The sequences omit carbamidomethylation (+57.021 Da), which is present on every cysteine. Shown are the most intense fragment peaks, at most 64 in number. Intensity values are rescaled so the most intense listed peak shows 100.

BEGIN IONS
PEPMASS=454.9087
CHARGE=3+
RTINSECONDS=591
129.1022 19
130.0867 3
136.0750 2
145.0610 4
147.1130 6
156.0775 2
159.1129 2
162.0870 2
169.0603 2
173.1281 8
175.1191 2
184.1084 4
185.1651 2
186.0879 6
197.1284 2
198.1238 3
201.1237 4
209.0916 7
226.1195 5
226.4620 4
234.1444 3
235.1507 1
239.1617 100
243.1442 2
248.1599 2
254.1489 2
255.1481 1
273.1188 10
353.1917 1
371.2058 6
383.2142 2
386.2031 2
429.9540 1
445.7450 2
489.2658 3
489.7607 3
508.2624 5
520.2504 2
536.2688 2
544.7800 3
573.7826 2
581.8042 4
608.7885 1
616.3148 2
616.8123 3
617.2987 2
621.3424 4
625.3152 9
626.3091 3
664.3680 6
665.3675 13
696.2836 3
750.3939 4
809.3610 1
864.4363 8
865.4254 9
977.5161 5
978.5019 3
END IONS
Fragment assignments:
mz,ion
147.1130,y1+ +K
234.1444,y2+ +S
371.2058,y3+ +H
508.2624,y4+ +H
621.3424,y5+ +L
750.3939,y6+ +E
864.4363,y7+ +N
977.5161,y8+ +I
489.2658,y8++
581.8042,y10++ +GQ
625.3152,y11++ +S
201.1237,b2+ +IS
386.2031,b4+ +GQ
129.1022,y1-H2O+
130.0867,y1-NH3+
353.1917,y3-H2O+
544.7800,y9-NH3++
616.3148,y11-H2O++
616.8123,y11-NH3++
173.1281,a2+
273.1188,SGQ internal
ID: ISGQINELHHSK
Confidence: 80%
Next best: ISGQINEIHHSK [20%]
Measured neutral mass: 1361.704 Da

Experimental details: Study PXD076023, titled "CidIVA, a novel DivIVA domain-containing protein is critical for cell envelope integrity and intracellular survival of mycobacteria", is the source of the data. FLAG immunoprecipitation from cell lysates; reduction with TCEP, alkylation with iodoacetamide, trypsin digestion 16 h at 37 °C, C18 cleanup; LC-MS/MS on Orbitrap, Proteome Discoverer results. The enzyme used for digestion was trypsin. Recorded with HCD fragmentation (instrument: orbitrap).